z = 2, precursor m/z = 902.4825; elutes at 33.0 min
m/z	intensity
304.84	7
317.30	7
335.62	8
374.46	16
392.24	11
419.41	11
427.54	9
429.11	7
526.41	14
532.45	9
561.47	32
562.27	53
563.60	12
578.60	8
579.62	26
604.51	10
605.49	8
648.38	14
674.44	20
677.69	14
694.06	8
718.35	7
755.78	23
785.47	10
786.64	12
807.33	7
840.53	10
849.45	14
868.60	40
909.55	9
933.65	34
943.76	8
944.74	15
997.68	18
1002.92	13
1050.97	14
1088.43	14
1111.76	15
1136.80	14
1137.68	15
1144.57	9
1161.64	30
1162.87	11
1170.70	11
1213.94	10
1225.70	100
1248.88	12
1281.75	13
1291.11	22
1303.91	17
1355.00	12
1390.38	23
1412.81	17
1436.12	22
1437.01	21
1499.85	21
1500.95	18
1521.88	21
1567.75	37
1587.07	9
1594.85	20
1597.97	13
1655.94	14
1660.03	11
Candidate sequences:
1) (itraq8)-SM(ox)ESIEIDQK(itraq8)	99%
Mass error: -2.3 ppm | Intensity explained: 25% | Protein: Dual specificity mitogen-activated protein kinase kinase 7 (Map2k7, Q4KSH7) | Position in protein: 86-95 | Neutral mass: 1802.950 Da | Residues whose order the peaks leave open: M2-E3, S4-I5, I7-D8, Q9-K10
Fragment ions:
304.84	7	?
317.30	7	?
335.62	8	?
374.46	16	?
392.24	11	b1
419.41	11	?
427.54	9	?
429.11	7	?
526.41	14	?
532.45	9	?
561.47	32	y2-H2O
562.27	53	?
563.60	12	?
578.60	8	?
579.62	26	y2
604.51	10	?
605.49	8	?
648.38	14	?
674.44	20	?
677.69	14	?
694.06	8	?
718.35	7	?
755.78	23	?
785.47	10	?
786.64	12	?
807.33	7	?
840.53	10	?
849.45	14	?
868.60	40	b5
909.55	9	?
933.65	34	?
943.76	8	?
944.74	15	?
997.68	18	b6
1002.92	13	?
1050.97	14	?
1088.43	14	?
1111.76	15	?
1136.80	14	y7
1137.68	15	?
1144.57	9	?
1161.64	30	?
1162.87	11	?
1170.70	11	?
1213.94	10	?
1225.70	100	b8
1248.88	12	y8-NH3
1281.75	13	?
1291.11	22	?
1303.91	17	?
1355.00	12	?
1390.38	23	?
1412.81	17	y9
1436.12	22	?
1437.01	21	?
1499.85	21	?
1500.95	18	?
1521.88	21	?
1567.75	37	?
1587.07	9	?
1594.85	20	?
1597.97	13	?
1655.94	14	?
1660.03	11	?

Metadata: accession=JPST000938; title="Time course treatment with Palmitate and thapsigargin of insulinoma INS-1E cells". The material is from Rattus rattus. Sample details: material: INS-1E insulinoma cells; strain: INS-1E. Proteolytic enzyme: trypsin. For these measurements the instrument was LTQ Orbitrap Velos and fragmentation was done by CID. Expect fragment mass errors of up to 0.5 m/z.